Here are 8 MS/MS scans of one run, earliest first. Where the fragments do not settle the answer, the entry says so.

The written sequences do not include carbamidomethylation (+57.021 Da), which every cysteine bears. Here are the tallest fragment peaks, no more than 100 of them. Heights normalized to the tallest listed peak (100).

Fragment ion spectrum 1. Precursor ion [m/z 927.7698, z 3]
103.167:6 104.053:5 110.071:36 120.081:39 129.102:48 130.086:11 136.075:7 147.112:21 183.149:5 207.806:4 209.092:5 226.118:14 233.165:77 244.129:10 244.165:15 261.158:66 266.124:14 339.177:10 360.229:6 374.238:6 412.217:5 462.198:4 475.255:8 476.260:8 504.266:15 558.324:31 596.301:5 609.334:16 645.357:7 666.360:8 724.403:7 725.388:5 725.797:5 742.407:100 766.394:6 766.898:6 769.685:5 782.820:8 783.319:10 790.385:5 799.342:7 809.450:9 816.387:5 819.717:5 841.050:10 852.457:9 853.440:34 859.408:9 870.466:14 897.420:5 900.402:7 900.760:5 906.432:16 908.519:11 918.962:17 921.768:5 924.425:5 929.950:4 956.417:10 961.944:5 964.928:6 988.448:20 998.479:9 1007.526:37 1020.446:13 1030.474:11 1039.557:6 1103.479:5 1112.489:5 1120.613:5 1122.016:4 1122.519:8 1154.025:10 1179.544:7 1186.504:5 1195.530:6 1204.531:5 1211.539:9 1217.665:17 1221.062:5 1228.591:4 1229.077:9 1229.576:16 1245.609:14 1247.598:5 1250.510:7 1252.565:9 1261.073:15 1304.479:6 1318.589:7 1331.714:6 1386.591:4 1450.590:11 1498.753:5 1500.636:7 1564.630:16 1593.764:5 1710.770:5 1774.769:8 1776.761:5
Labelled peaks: 104.053 [Imm-M] | 110.071 [Imm-H] | 120.081 [Imm-F] | 129.102 [y1-18] | 130.086 [y1-17] | 147.112 [y1] | 226.118 [int. QP] | 233.165 [a2] | 244.129 [y2-17] | 261.158 [b2] | 266.124 [int. HQ] | 360.229 [b3] | 374.238 [y3] | 412.217 [int. PSLN] | 462.198 [int. VDGW[Trp->Kynurenin]] | 475.255 [b4] | 476.260 [int. PLHQ] | 504.266 [y9(2+)] | 558.324 [y5] | 596.301 [int. PSPSLN] | 609.334 [y11(2+)] | 645.357 [y6] | 666.360 [y12(2+)] | 724.403 [y7-18] | 725.388 [y7-17] | 725.797 [b12(2+)] | 742.407 [y7] | 766.394 [y14(2+)] | 766.898 [y14(2+) 13C] | 782.820 [b13(2+)] | 783.319 [b13(2+) 13C] | 841.050 [y22(3+)] | 852.457 [y8-18] | 853.440 [y8-17] | 859.408 [b7] | 870.466 [y8] | 897.420 [y16(2+)] | 906.432 [precursor-64(3+)] | 921.768 [precursor-18(3+)] | 929.950 [y17-64(2+)] | 956.417 [b16(2+)] | 961.944 [y17(2+)] | 988.448 [b8] | 998.479 [y18-64(2+)] | 1007.526 [y9] | 1020.446 [b17(2+)] | 1030.474 [y18(2+)] | 1103.479 [b19-18(2+)] | 1112.489 [b19(2+)] | 1120.613 [y10] | 1154.025 [y20(2+)] | 1179.544 [y21-64(2+)] | 1195.530 [b21-18(2+)] | 1204.531 [b21(2+)] | 1211.539 [y21(2+)] | 1217.665 [y11] | 1250.510 [b10] | 1252.565 [b22-17(2+)] | 1261.073 [b22(2+)] | 1331.714 [y12] | 1386.591 [b12-64] | 1450.590 [b12] | 1500.636 [b13-64] | 1564.630 [b13] | 1710.770 [b15-64] | 1774.769 [b15]
Proposed sequence: FIVDGW[Trp->Kynurenin]HEM[Oxidation]DAENPLHQPSPSLNK
Assignment confidence: probable
Modifications: oxidation to kynurenine on W6 and oxidation on M9; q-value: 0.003; Order taken from the database: F1-I2, G5-W6, M9-D10, A11-E12, P20-S21

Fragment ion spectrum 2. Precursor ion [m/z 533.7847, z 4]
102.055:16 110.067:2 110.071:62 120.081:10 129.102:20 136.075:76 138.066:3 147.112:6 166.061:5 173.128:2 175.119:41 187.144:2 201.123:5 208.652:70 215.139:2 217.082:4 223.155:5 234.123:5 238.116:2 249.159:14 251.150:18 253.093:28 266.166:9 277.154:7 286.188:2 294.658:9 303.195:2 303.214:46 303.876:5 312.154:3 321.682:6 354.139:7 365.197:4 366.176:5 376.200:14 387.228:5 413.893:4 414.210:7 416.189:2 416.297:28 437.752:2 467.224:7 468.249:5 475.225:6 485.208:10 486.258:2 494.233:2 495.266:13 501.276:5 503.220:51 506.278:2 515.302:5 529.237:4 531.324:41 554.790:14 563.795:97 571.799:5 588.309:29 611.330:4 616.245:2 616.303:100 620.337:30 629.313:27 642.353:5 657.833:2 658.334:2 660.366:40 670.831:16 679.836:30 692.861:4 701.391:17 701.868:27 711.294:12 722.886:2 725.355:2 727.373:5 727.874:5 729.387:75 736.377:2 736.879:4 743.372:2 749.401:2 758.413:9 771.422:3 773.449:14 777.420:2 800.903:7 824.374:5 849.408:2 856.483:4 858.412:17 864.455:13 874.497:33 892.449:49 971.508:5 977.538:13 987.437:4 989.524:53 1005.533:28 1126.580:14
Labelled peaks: 102.055 [Imm-E] | 110.071 [Imm-H] | 136.075 [Imm-Y] | 173.128 [int. SL-28] | 175.119 [y1] | 187.144 [int. TL-28] | 201.123 [int. SL] | 208.652 [y3(2+)] | 215.139 [int. TL] | 217.082 [int. DT] | 223.155 [int. LH-28] | 249.159 [int. LY-28] | 251.150 [int. LH] | 253.093 [int. HD] | 266.166 [y4(2+)] | 277.154 [int. LY] | 286.188 [y2-17] | 303.214 [y2] | 321.682 [y5-18(2+)] | 354.139 [int. HDT] | 365.197 [b7(2+)] | 366.176 [int. LHD] | 376.200 [y9(3+)] | 387.228 [y6(2+)] | 413.893 [y10(3+)] | 414.210 [int. YLH] | 416.189 [b4] | 416.297 [y3] | 437.752 [y7(2+)] | 467.224 [int. LHDT] | 468.249 [y11(3+)] | 475.225 [a5] | 485.208 [b5-18] | 486.258 [y8-18(2+)] | 495.266 [y8(2+)] | 503.220 [b5] | 529.237 [int. YLHD] | 531.324 [y4] | 554.790 [y9-18(2+)] | 563.795 [y9(2+)] | 571.799 [b10(2+)] | 588.309 [a6] | 611.330 [y10-18(2+)] | 616.303 [b6] | 620.337 [y10(2+)] | 629.313 [b11(2+)] | 642.353 [y5-18] | 660.366 [y5] | 670.831 [b12-18(2+)] | 679.836 [b12(2+)] | 692.861 [y11-18(2+)] | 701.391 [a7] | 701.868 [y11(2+)] | 727.373 [b13-18(2+)] | 727.874 [b13-18(2+) 13C] | 729.387 [b7] | 736.377 [b13(2+)] | 736.879 [b13(2+) 13C] | 749.401 [y12-18(2+)] | 758.413 [y12(2+)] | 773.449 [y6] | 800.903 [b14(2+)] | 849.408 [b15-18(2+)] | 856.483 [y7-18] | 858.412 [b15(2+)] | 864.455 [a8] | 874.497 [y7] | 892.449 [b8] | 971.508 [y8-18] | 977.538 [a9] | 989.524 [y8] | 1005.533 [b9] | 1126.580 [y9]
Proposed sequence: DRSGSLLYLHDTLEDIKR with an M+1 precursor
Assignment confidence: confident
Modifications: none; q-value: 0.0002; Order taken from the database: D1-G4

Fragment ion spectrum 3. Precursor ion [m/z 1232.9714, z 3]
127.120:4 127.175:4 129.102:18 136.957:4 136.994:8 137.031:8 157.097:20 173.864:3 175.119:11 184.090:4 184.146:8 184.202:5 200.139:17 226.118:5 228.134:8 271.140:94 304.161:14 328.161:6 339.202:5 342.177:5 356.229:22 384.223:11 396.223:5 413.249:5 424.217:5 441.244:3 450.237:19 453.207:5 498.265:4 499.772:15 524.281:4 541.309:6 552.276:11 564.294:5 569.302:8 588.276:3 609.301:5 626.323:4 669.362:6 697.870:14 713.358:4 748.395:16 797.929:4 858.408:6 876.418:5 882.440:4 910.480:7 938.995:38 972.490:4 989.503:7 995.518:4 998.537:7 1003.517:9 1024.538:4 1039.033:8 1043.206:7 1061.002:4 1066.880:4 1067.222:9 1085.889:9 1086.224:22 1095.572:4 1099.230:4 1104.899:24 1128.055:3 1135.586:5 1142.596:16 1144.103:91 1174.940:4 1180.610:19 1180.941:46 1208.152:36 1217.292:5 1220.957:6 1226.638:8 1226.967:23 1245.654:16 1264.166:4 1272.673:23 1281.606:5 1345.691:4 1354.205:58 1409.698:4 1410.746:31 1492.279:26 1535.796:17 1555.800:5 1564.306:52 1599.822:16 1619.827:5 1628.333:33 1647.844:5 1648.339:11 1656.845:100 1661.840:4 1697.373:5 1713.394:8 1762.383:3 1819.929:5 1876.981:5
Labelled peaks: 129.102 [a2] | 157.097 [b2] | 175.119 [y1] | 200.139 [int. NI-28] | 226.118 [int. PQ] | 228.134 [int. NI] | 271.140 [b3] | 304.161 [y2] | 339.202 [int. VPAA] | 342.177 [int. NIGG] | 356.229 [a4] | 384.223 [b4] | 413.249 [a5] | 424.217 [b5-17] | 441.244 [b5] | 450.237 [y8(2+)] | 498.265 [b6] | 499.772 [y9(2+)] | 541.309 [a7] | 552.276 [b7-17] | 564.294 [y10(2+)] | 569.302 [b7] | 609.301 [b8-17] | 626.323 [b8] | 669.362 [y12(2+)] | 697.870 [y13(2+)] | 713.358 [b9] | 748.395 [y14(2+)] | 797.929 [y15(2+)] | 858.408 [b10-18] | 876.418 [b10] | 882.440 [y8-17] | 938.995 [y18(2+)] | 989.503 [b11] | 998.537 [y9] | 1003.517 [y19(2+)] | 1039.033 [y20(2+)] | 1095.572 [y21(2+)] | 1135.586 [y22-17(2+)] | 1142.596 [y33(3+)] | 1144.103 [y22(2+)] | 1180.610 [y34(3+)] | 1180.941 [y34(3+) 13C] | 1208.152 [y23(2+)] | 1226.638 [precursor-18(3+)] | 1226.967 [precursor-17(3+)] | 1264.166 [y24-17(2+)] | 1272.673 [y24(2+)] | 1281.606 [b13] | 1345.691 [y25-17(2+)] | 1354.205 [y25(2+)] | 1409.698 [b14] | 1410.746 [y26(2+)] | 1492.279 [y27(2+)] | 1535.796 [y28(2+)] | 1555.800 [y29-17(2+)] | 1564.306 [y29(2+)] | 1599.822 [y30(2+)] | 1619.827 [b16] | 1628.333 [y31(2+)] | 1647.844 [y32-18(2+)] | 1648.339 [y32-17(2+)] | 1656.845 [y32(2+)] | 1713.394 [y33(2+)] | 1819.929 [b18]
Proposed sequence: GVNIGGAGSYIYEKPLAEGPQVTGPIEVPAARAEER with an M+1 precursor
Assignment confidence: confident
Modifications: none; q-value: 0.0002; Order taken from the database: G1-V2, G19-Q21, P25-I26, P29-E34

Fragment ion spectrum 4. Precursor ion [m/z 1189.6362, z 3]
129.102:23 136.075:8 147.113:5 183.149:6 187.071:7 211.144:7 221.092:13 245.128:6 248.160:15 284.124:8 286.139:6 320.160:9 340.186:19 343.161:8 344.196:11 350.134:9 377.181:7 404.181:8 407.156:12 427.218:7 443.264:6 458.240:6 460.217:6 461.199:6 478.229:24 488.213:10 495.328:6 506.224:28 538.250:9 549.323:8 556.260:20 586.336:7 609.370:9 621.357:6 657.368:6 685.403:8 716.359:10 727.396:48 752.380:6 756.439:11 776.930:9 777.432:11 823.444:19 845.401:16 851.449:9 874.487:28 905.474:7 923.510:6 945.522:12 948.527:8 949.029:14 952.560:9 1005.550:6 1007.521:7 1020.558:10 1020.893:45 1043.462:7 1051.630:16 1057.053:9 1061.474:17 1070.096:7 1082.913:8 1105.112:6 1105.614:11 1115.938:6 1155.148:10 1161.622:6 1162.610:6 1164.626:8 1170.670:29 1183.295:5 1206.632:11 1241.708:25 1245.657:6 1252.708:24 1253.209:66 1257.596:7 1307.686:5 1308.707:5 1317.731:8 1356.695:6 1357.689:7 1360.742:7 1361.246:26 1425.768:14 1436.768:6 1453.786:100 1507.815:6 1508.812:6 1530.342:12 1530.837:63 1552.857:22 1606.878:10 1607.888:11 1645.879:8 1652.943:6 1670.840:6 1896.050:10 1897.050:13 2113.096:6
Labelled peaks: 129.102 [y1-18] | 136.075 [Imm-Y] | 147.113 [y1] | 183.149 [int. PL-28] | 187.071 [int. GE] | 211.144 [int. PL] | 221.092 [b2] | 245.128 [int. PF] | 248.160 [y2] | 284.124 [int. GEP] | 286.139 [int. VGE] | 320.160 [b3] | 340.186 [int. EPL] | 343.161 [int. GVGE] | 344.196 [int. PFV] | 377.181 [b4] | 427.218 [int. PLES] | 443.264 [int. PFVV] | 478.229 [a5] | 488.213 [b5-18] | 495.328 [int. PVVAK] | 506.224 [b5] | 549.323 [y5] | 556.260 [int. PLESE] | 621.357 [y12(2+)] | 716.359 [b7] | 727.396 [y14(2+)] | 776.930 [y15(2+)] | 777.432 [y7] | 845.401 [b8] | 874.487 [y8] | 945.522 [y9] | 948.527 [y18(2+)] | 949.029 [y18(2+) 13C] | 1007.521 [b19(2+)] | 1043.462 [b10-18] | 1057.053 [b20(2+)] | 1061.474 [b10] | 1070.096 [y20(2+)] | 1082.913 [y31(3+)] | 1105.614 [y21(2+)] | 1115.938 [y32(3+)] | 1155.148 [y22(2+)] | 1170.670 [y11] | 1183.295 [precursor-18(3+)] | 1241.708 [y12] | 1253.209 [y24(2+)] | 1257.596 [b12] | 1308.707 [y25-18(2+)] | 1317.731 [y25(2+)] | 1361.246 [y26(2+)] | 1425.768 [y27(2+)] | 1436.768 [y14-17] | 1453.786 [y14] | 1530.837 [y29(2+)] | 1552.857 [y15] | 1670.840 [b16] | 1896.050 [y18] | 1897.050 [y18 13C] | 2113.096 [b20]
Proposed sequence: YGVGEPLESEPVVAKN[Deamidated]PFVVPDAPKAPEVTTVTK with an M+1 precursor
Assignment confidence: possible
Next best: YGVGEPLESEPVVAKNPFVVPDAPKAPEVTTVTK with an M+2 precursor (possible)
The extra dalton could be deamidation or an isotope peak.

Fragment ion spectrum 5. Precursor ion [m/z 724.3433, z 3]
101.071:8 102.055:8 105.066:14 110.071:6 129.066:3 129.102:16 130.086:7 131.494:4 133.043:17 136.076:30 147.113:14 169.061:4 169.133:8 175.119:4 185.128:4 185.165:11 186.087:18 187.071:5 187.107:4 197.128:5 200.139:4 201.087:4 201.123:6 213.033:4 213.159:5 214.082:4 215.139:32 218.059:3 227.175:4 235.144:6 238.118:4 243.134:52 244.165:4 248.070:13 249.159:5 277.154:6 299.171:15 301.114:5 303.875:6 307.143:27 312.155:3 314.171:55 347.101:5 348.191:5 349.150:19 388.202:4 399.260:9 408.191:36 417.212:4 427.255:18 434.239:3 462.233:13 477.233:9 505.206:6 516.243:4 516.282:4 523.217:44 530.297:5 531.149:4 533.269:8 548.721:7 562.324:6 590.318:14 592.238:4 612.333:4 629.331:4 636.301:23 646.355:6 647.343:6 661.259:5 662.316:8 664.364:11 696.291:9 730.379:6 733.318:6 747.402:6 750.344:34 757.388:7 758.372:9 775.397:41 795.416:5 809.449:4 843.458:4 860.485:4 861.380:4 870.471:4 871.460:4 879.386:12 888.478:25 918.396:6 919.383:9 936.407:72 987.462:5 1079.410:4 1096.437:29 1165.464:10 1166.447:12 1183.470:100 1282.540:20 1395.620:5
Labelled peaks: 101.071 [Imm-Q] | 102.055 [Imm-E] | 129.102 [y1-18] | 130.086 [y1-17] | 133.043 [Imm-C(cam)] | 136.076 [Imm-Y] | 147.113 [y1] | 169.061 [int. GE-18] | 185.128 [int. AL] | 185.165 [int. LV-28] | 186.087 [int. GQ] | 187.071 [int. GE] | 187.107 [int. VS] | 201.087 [int. EA] | 213.159 [int. LV] | 215.139 [a2] | 218.059 [int. CG] | 243.134 [b2] | 248.070 [int. SC] | 249.159 [int. LY-28] | 277.154 [int. LY] | 299.171 [int. GQL] | 301.114 [int. GEN] | 307.143 [y2] | 314.171 [b3] | 347.101 [int. CGE] | 348.191 [int. ALY] | 349.150 [int. YGQ] | 399.260 [a4] | 408.191 [y3] | 427.255 [b4] | 462.233 [int. LYGQ] | 477.233 [int. EALY] | 505.206 [y4-18] | 523.217 [y4] | 548.721 [y9(2+)] | 562.324 [a5] | 590.318 [b5] | 592.238 [y10(2+)] | 629.331 [b6-18] | 636.301 [y5] | 647.343 [b6] | 733.318 [y6-17] | 747.402 [a7] | 750.344 [y6] | 757.388 [b7-18] | 758.372 [b7-17] | 775.397 [b7] | 860.485 [a8] | 861.380 [y7-18] | 870.471 [b8-18] | 871.460 [b8-17] | 879.386 [y7] | 888.478 [b8] | 918.396 [y8-18] | 919.383 [y8-17] | 936.407 [y8] | 1079.410 [y9-17] | 1096.437 [y9] | 1165.464 [y10-18] | 1166.447 [y10-17] | 1183.470 [y10] | 1282.540 [y11] | 1395.620 [y12]
Proposed sequence: LEALYGQLVSCGENLDTCK with an M+1 precursor
Assignment confidence: confident
Modifications: only the fixed ones; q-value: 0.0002; Order taken from the database: L1-E2

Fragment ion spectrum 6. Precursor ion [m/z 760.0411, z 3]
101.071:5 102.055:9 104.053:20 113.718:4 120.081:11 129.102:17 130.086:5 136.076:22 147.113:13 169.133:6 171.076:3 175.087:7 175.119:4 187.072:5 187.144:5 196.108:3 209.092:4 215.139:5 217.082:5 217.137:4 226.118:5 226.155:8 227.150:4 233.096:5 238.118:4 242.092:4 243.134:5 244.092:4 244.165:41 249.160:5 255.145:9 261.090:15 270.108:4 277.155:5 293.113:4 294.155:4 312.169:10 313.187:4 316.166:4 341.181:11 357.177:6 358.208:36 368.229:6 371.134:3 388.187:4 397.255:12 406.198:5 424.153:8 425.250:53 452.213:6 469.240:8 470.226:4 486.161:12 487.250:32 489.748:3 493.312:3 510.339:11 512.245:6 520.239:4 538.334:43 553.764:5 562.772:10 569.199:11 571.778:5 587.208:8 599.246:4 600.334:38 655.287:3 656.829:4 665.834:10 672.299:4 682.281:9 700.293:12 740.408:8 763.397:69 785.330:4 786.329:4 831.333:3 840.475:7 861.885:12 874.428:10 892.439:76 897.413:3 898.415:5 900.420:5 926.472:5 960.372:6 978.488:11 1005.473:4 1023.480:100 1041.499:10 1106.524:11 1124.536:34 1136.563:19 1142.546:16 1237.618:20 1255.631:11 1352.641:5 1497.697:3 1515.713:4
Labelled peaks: 102.055 [Imm-E] | 104.053 [Imm-M] | 129.102 [y1-18] | 130.086 [y1-17] | 136.076 [b2(2+)] | 147.113 [y1] | 187.072 [int. GE] | 187.144 [int. TL-28] | 215.139 [int. TL] | 217.082 [int. DT] | 226.155 [y2-18] | 233.096 [int. ME-28] | 243.134 [int. LE] | 244.092 [int. EN] | 244.165 [y2] | 249.160 [int. YL-28] | 261.090 [int. ME] | 277.155 [int. YL] | 293.113 [int. EY] | 341.181 [y3-17] | 357.177 [int. LEN] | 358.208 [y3] | 388.187 [int. EYL-18] | 406.198 [int. EYL] | 424.153 [int. MEY] | 469.240 [y4-18] | 470.226 [y4-17] | 487.250 [y4] | 512.245 [y8(2+)] | 520.239 [int. YLEN] | 562.772 [b10-18(2+)] | 571.778 [b10(2+)] | 600.334 [y5] | 740.408 [b6] | 763.397 [y6] | 874.428 [y7-18] | 892.439 [y7] | 926.472 [b8] | 1005.473 [y8-18] | 1023.480 [y8] | 1041.499 [b9] | 1124.536 [b10-18] | 1136.563 [y9] | 1142.546 [b10] | 1237.618 [y10] | 1255.631 [b11] | 1352.641 [y11] | 1497.697 [b13-18] | 1515.713 [b13]
Proposed sequence: [Formyl]-NKGIIWGEDTLMEYLENPK
Assignment confidence: unlikely
Next best: NK[Formyl]GIIWGEDTLMEYLENPK (unlikely)
The doubt is over which residue is modified.

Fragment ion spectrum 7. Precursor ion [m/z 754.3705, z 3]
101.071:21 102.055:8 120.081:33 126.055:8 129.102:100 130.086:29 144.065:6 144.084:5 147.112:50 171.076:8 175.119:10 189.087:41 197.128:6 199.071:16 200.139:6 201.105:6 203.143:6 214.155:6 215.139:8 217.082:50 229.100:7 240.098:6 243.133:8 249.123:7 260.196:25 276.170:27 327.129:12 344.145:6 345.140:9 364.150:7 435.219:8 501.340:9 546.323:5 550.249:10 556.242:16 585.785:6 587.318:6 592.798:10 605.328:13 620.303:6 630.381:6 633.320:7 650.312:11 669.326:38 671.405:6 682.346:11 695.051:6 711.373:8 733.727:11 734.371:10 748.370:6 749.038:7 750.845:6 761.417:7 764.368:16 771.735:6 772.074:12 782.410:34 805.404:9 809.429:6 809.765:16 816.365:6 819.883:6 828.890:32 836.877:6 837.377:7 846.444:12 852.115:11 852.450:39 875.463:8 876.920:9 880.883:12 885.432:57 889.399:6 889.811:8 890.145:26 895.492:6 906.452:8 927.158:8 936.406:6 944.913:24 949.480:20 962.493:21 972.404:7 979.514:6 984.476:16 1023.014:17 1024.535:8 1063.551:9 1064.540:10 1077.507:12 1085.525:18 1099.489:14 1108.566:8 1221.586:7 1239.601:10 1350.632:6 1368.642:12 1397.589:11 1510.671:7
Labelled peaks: no ion series assigned
Proposed sequence: unassigned

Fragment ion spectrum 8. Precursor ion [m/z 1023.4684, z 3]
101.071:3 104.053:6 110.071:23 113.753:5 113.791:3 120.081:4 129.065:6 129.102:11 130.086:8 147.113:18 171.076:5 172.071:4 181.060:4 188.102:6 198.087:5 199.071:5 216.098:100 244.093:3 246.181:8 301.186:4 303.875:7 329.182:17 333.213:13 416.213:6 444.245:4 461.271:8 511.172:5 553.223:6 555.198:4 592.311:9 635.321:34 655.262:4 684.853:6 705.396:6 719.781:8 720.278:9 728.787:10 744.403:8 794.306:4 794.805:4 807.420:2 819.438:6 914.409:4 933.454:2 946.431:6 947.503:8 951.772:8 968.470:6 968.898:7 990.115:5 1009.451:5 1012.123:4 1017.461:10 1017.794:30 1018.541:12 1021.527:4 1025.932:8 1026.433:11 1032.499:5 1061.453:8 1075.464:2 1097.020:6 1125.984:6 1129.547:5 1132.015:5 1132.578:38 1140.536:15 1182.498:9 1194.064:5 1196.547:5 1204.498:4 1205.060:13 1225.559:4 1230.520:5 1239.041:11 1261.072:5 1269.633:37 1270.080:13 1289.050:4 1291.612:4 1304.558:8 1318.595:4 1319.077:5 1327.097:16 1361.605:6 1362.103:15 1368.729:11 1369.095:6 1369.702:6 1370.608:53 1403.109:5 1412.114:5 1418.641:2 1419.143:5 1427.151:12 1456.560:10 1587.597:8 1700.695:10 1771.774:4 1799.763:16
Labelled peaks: 101.071 [Imm-Q] | 104.053 [Imm-M] | 110.071 [Imm-H] | 129.102 [y1-18] | 130.086 [y1-17] | 147.113 [y1] | 188.102 [a2] | 198.087 [b2-18] | 199.071 [b2-17] | 216.098 [b2] | 246.181 [y2] | 301.186 [a3] | 329.182 [b3] | 333.213 [y3] | 416.213 [b4] | 444.245 [y4-17] | 461.271 [y4] | 592.311 [y5] | 635.321 [y11(2+)] | 684.853 [y12(2+)] | 705.396 [y6] | 819.438 [y7] | 947.503 [y8] | 951.772 [y25(3+)] | 968.470 [y17(2+)] | 1017.461 [precursor-18(3+)] | 1017.794 [precursor-17(3+)] | 1018.541 [y9] | 1025.932 [b18(2+)] | 1026.433 [b18(2+) 13C] | 1032.499 [y18(2+)] | 1061.453 [b19(2+)] | 1097.020 [y19(2+)] | 1132.015 [y20-17(2+)] | 1132.578 [y10] | 1140.536 [y20(2+)] | 1182.498 [b21(2+)] | 1196.547 [y21-17(2+)] | 1204.498 [b11] | 1205.060 [y21(2+)] | 1230.520 [b22-17(2+)] | 1239.041 [b22(2+)] | 1261.072 [y22-17(2+)] | 1269.633 [y11] | 1304.558 [b23(2+)] | 1327.097 [y23(2+)] | 1361.605 [y24-18(2+)] | 1362.103 [y24-17(2+)] | 1370.608 [y24(2+)] | 1403.109 [b25-18(2+)] | 1412.114 [b25(2+)] | 1418.641 [y25-17(2+)] | 1419.143 [y25-17(2+) 13C] | 1427.151 [y25(2+)] | 1456.560 [b13] | 1587.597 [b14] | 1700.695 [b15] | 1771.774 [a16] | 1799.763 [b16]
Proposed sequence: TNISDEESEQATEMLVHNAQNLMQSVK plus a sodium ion in place of a proton (+21.982 Da), site not determined
Assignment confidence: probable

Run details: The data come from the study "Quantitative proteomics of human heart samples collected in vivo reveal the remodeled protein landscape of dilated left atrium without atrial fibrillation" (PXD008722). The analysed material came from Homo sapiens. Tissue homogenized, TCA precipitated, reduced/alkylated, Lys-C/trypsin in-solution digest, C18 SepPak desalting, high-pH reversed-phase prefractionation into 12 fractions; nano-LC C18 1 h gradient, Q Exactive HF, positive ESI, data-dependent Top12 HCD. Recorded for this sample: material: right atrium biopsy; clinical group: mitral valve regurgitation; fraction: 9. Cleaved with trypsin. Precursors were fragmented using HCD.